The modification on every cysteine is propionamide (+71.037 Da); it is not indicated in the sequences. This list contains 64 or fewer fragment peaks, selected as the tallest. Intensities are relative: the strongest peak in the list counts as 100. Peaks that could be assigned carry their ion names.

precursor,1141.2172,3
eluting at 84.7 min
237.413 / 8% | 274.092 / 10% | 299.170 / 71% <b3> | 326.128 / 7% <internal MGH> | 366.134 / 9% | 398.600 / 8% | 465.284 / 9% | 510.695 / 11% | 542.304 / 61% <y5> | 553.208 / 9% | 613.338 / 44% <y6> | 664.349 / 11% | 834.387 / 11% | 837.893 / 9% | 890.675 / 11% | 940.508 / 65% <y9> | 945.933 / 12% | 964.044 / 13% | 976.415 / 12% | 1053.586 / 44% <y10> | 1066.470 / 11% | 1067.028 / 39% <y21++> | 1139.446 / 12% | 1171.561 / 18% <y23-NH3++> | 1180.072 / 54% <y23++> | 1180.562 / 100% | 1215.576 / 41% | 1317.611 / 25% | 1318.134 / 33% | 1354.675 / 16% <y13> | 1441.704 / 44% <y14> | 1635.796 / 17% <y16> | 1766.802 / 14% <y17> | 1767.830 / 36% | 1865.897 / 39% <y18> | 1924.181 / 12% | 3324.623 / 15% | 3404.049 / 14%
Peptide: VQALNDM[Oxidation]GFAPEPAVVMGHSGEDLPMVAPGNVR - probable, 90%
Modifications: oxidation on M7 | Formula: C147H233N41O47S3 | Share of listed intensity explained: 54% | Bonds covered: 12 of 32 | Protein: Neuronal cell adhesion molecule (NRCAM, Q92823) | Position in protein: 821-853 | Species: Homo sapiens | Neutral mass: 3420.630 Da

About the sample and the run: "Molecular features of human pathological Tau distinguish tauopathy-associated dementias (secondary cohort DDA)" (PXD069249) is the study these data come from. Species of origin: Homo sapiens. Brain homogenised, sarkosyl-insoluble fraction isolated, FASP digestion with trypsin, C18 desalting; nanoLC (120 min gradient, C18) on Q Exactive, label-free DDA with HCD. Sample details: material: brain tissue, Brodmann area 39; extract: sarkosyl-insoluble fraction; clinical group: Pick's disease. The peptides result from digestion with trypsin. For these measurements the instrument was Q Exactive HF and fragmentation was done by HCD.